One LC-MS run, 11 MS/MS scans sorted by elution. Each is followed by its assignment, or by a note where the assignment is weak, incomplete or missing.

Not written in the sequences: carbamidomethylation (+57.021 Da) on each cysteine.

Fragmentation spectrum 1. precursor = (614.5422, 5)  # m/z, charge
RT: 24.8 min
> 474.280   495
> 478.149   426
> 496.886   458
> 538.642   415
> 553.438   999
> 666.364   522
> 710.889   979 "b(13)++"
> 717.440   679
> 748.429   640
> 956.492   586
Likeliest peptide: SRPVM[+15.9949]IHRAVLGSVERMFAILLEHYK
Confidence: very weak, 30%
Other possibilities: SRPVMIHRAVLGSVERM[+15.9949]FAILLEHYK (very weak, 25%)

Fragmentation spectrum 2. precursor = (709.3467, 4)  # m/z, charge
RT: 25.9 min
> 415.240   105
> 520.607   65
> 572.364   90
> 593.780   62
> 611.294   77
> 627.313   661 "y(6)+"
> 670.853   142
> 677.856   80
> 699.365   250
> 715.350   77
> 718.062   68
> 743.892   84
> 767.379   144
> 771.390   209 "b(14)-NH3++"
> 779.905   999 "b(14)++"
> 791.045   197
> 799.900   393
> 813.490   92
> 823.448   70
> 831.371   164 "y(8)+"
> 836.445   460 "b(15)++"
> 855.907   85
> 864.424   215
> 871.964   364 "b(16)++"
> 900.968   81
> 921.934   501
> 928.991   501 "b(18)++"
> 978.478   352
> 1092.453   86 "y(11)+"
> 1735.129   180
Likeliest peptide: KIERPAPHSQLDADLAGGM[+15.9949]GM[+15.9949]PDNGPK
Confidence: weak, 60%
Other possibilities: nothing close

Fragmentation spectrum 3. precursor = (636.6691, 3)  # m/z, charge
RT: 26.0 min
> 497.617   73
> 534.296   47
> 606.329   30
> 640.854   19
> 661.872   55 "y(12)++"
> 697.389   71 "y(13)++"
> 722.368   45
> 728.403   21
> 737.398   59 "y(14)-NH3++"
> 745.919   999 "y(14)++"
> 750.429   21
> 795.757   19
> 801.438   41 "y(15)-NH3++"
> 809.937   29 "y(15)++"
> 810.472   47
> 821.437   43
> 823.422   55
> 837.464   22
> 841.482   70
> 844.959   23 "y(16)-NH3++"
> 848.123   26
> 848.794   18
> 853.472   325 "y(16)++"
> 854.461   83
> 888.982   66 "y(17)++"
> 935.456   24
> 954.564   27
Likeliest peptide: MASQPAGNNARPPTVQIR
Confidence: strong, 90%
Other possibilities: nothing close
Molecular formula: C79H134N28O25S
Precursor error: +3.1 ppm
Explained intensity: 71%
Order not shown by the fragments: G7-R18

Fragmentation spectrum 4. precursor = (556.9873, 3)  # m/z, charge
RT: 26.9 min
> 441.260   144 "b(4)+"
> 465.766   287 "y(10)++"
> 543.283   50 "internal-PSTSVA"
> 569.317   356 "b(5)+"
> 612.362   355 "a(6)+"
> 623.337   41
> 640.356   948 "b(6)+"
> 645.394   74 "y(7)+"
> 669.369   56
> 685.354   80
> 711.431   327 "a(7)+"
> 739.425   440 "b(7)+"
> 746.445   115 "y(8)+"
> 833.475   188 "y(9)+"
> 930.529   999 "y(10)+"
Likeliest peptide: RNVAQAVPSTSVAAAVK
Confidence: strong, 90%
Other possibilities: nothing close
Molecular formula: C71H125N23O23
Precursor error: +4.9 ppm
Explained intensity: 96%
Order not shown by the fragments: R1-A4, S11-K17

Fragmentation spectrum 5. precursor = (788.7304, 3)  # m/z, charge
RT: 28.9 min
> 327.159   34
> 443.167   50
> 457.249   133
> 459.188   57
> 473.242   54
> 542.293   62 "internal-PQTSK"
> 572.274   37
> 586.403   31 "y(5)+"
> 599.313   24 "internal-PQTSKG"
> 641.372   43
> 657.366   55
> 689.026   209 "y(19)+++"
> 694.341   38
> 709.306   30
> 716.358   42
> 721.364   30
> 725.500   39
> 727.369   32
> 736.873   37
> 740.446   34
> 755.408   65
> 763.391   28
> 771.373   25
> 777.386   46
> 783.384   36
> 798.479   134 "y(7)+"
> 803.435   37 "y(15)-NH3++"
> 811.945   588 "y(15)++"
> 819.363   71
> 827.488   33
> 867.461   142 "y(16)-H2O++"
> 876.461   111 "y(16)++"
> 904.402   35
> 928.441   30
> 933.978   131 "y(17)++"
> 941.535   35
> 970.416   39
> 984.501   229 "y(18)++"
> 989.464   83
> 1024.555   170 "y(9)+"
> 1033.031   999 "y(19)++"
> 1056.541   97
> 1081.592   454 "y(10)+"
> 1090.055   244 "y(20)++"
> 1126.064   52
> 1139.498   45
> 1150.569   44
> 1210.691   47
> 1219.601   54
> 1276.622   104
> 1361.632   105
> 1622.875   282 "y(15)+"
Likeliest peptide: GQNPTDEPQTSKGPEPDNVLLK
Confidence: strong, 90%
Other possibilities: nothing close
Molecular formula: C100H162N28O38
Precursor error: +3.8 ppm
Explained intensity: 68%
Order not shown by the fragments: G1-Q2, P8-K12, P14-E15, P16-D17, N18-K22

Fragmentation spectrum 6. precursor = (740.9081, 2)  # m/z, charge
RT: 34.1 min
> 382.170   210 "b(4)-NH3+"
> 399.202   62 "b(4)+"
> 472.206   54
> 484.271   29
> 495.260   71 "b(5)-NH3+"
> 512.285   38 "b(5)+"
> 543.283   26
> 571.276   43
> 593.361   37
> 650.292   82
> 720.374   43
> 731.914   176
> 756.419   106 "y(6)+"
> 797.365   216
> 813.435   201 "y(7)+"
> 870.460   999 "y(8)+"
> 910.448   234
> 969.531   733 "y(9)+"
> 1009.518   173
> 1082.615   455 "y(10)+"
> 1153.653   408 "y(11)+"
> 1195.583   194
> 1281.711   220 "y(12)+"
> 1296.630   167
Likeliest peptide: QAQALVGGPWVQAR
Confidence: very strong, 99%
Other possibilities: nothing close
Molecular formula: C66H105N21O18
Precursor error: +4.7 ppm
Explained intensity: 70%
Order not shown by the fragments: Q1-A2, P9-R14
Another precursor seems to contribute: SPTGEVIFGGETMR, 2+, precursor 740.86. Ions: b(5)+ 472.206, b(6)+ 571.276, y(6)+ 650.292, y(7)+ 797.365, y(8)+ 910.448, y(9)+ 1009.518, y(11)+ 1195.583, y(12)+ 1296.630

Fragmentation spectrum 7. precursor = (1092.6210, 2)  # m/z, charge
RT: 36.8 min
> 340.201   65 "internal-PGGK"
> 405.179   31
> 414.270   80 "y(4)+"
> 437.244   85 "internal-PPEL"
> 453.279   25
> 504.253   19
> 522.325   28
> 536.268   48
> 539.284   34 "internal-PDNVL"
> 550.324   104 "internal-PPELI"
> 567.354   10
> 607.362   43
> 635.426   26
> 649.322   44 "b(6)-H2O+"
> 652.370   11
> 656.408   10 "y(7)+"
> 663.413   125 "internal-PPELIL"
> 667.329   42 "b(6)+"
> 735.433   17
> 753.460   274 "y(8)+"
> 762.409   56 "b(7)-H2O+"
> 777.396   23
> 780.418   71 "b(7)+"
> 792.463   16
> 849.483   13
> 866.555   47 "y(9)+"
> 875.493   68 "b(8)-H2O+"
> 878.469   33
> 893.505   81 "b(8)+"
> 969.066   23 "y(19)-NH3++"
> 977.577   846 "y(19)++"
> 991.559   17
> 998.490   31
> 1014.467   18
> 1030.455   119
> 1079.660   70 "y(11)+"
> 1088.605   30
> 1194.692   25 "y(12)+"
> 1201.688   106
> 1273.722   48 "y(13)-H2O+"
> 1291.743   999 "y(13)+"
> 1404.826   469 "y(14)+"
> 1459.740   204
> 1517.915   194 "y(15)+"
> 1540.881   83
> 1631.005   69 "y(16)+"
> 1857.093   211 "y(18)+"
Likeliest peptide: ETPPELILPDNVLPGGKPVAK
Confidence: very strong, 99%
Other possibilities: nothing close
Molecular formula: C100H166N24O30
Precursor error: +3.3 ppm
Explained intensity: 81%
Order not shown by the fragments: E1-T2, P4-E5, N11-V12, G15-K17, P18-K21

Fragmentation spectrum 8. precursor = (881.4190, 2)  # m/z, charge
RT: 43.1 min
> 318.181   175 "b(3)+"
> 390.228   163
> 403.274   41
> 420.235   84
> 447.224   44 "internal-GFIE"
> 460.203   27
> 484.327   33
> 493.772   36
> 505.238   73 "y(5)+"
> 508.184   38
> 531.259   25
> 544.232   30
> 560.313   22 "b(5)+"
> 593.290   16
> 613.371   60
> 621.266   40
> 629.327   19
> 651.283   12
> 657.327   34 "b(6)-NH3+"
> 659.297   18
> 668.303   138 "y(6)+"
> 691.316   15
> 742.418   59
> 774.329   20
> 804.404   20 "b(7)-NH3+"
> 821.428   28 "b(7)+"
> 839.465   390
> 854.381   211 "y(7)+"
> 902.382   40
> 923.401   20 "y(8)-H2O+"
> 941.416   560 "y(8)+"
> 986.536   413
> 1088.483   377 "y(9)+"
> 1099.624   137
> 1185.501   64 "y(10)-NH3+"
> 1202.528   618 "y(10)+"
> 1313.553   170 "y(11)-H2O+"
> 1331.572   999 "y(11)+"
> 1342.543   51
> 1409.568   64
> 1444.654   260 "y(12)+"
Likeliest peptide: LGFIENFSWYDAGSR
Confidence: very strong, 99%
Other possibilities: nothing close
Molecular formula: C82H112N20O24
Precursor error: +4.3 ppm
Explained intensity: 68%
Order not shown by the fragments: L1-F3, D11-R15

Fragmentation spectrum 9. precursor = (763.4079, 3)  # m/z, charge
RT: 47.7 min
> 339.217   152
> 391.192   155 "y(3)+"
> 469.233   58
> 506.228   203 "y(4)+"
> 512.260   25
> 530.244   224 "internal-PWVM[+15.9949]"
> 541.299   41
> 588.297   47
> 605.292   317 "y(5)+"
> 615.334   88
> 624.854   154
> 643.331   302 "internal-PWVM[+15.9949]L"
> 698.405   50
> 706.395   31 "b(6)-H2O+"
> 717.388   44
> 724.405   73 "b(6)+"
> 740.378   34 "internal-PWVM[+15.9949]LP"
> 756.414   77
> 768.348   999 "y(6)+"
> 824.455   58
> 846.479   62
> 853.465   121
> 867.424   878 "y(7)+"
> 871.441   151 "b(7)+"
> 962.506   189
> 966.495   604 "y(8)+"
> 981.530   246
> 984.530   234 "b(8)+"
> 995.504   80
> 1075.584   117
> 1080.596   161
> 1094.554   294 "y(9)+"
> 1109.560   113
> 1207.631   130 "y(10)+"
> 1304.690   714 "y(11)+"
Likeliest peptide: EVLPWVM[+15.9949]LPLQVVYVDESR
Confidence: very strong, 99%
Other possibilities: nothing close
Molecular formula: C106H166N24O30S
Precursor error: +4.2 ppm
Explained intensity: 74%
Order not shown by the fragments: E1-V6, E17-R19

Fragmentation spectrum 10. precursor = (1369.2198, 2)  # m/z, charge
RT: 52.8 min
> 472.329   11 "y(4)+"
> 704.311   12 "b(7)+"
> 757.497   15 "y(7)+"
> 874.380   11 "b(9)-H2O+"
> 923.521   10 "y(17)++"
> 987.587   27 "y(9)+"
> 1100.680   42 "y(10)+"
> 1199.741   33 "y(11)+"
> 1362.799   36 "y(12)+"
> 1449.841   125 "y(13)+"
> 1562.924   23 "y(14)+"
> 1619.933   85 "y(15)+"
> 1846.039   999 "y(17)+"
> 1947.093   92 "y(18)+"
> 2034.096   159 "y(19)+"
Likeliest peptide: LAESSDTSTPEGLSYVLTEATLALLR
Confidence: strong, 90%
Other possibilities: nothing close
Molecular formula: C119H197N29O44
Precursor error: +6.6 ppm
Explained intensity: 100%
Order not shown by the fragments: L1-T7, P10-E11, T18-E19, A20-L22, A23-R26

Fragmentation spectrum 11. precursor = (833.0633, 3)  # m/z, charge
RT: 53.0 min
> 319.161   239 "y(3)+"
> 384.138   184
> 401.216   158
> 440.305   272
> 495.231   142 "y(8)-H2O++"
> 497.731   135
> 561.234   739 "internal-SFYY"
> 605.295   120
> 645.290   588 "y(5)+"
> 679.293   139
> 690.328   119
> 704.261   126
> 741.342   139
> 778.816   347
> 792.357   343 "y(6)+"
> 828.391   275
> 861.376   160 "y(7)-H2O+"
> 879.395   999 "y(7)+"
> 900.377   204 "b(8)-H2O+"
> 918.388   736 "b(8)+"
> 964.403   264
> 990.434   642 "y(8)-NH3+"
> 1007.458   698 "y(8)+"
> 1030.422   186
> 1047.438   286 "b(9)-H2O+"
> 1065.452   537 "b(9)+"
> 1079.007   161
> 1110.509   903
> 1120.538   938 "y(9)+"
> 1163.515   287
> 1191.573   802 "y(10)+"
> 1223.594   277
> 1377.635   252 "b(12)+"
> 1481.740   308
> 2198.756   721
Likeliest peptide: TIGEMEQEFLQALQSFYYDGK
Confidence: strong, 90%
Other possibilities: nothing close
Molecular formula: C113H165N25O37S
Precursor error: +6.5 ppm
Explained intensity: 62%
Order not shown by the fragments: T1-E8, L10-Q11, D19-K21

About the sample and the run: Source species: Arabidopsis thaliana. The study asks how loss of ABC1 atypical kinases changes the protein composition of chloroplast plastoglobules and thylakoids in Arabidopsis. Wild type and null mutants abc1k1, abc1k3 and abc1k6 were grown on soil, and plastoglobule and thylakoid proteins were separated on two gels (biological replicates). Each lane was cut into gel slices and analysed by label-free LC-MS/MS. Digest: trypsin. MS used: Q Exactive.